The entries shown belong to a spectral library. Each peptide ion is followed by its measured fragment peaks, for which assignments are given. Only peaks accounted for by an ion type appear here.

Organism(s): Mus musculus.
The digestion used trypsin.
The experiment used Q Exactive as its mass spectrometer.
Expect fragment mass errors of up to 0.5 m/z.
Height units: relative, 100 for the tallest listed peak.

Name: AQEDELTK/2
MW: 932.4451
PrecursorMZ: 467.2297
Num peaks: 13
147.1 2 y1
172.1 6 a2
200.0 19 b2
248.3 4 y2
329.1 5 b3
431.6 14 y7++
458.5 100 p-H2O++
605.3 12 y5
606.4 3 y5 isotope
716.4 2 y6-H2O
734.3 59 y6
735.3 18 y6 isotope
787.4 5 b7
How sure: 0.99